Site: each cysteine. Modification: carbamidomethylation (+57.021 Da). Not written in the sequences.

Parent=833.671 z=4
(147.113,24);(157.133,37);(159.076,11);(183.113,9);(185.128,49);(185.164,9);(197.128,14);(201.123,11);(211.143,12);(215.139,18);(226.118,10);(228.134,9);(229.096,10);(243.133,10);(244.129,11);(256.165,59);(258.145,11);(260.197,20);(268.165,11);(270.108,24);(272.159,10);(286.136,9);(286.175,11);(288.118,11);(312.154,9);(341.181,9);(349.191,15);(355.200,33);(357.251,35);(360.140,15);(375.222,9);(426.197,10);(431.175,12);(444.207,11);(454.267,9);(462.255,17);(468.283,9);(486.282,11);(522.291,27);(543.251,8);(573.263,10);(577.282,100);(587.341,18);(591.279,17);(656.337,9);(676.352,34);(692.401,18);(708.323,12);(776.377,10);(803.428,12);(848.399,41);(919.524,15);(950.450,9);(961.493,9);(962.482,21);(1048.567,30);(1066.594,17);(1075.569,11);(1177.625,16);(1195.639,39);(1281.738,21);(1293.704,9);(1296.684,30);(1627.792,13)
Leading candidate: IVKPNGEKPDEFESGISQALLELEMN[Deamidated]SDLK (90%)
Modified residues: deamidation on N26; Molecular formula: C145H235N35O52S; Theoretical neutral mass: 3330.6541 Da; Cleavages seen: 8 of 29; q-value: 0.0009
Ion assignments:
147.113: y1
260.197: y2
375.222: y3
462.255: y4
577.282: y5
708.323: y6
950.450: y8
1627.792: b15
211.143: b4-NH3++
268.165: b5-NH3++
185.164: a2
258.145: int SGI
341.181: int KPD
431.175: int N[Deamidated]SDL

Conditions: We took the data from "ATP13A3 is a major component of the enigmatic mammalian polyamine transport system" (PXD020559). Organism(s): Cricetulus griseus. Conditions of this sample: strain: CHO cells; material: cells; extract: membrane fraction. The protein sample was treated with trypsin for digestion. These spectra were measured on Q Exactive HF. Fragment peaks have been charge-reduced to 1+ wherever their charge could be determined.